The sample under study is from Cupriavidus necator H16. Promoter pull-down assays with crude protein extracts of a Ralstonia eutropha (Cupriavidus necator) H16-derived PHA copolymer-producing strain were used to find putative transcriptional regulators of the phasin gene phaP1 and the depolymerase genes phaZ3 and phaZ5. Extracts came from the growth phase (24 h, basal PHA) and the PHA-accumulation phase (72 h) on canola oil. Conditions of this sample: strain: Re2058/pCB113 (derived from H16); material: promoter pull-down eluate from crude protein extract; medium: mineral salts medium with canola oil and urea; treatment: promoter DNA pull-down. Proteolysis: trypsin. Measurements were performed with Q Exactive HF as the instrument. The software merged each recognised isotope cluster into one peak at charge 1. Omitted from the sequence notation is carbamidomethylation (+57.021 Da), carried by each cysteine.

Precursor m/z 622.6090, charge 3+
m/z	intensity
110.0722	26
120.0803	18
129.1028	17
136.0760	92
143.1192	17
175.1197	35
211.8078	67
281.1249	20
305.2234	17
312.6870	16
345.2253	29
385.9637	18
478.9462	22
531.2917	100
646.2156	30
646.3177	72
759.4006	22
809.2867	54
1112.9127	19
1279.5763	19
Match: [Acetyl]-M[Oxidation]DHGFYPSNLDGEGLR
Probability: 0.90
Also possible: nothing close
Mods: acetylation on the N-terminus and oxidation on M1
Chemical formula: C80H116N22O28S
Theoretical neutral mass: 1864.8050 Da
Error: +0.1 ppm
Backbone bonds with an ion: 6 of 15
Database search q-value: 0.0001
Protein match: 6,7-dimethyl-8-ribityllumazine synthase (ribH, Q0K7T9)
Position in protein: 1-16
Neutral mass: 1864.805 Da
Residues the ladder does not order: M1-Y6, P7-N9, G12-E13, G14-L15
Peak assignments: 531.2917 (y5), 136.0760 (Imm-Y), 646.3177 (y6), 809.2867 (b6), 175.1197 (y1), 345.2253 (y3), 110.0722 (Imm-H), 759.4006 (y7), 120.0803 (Imm-F)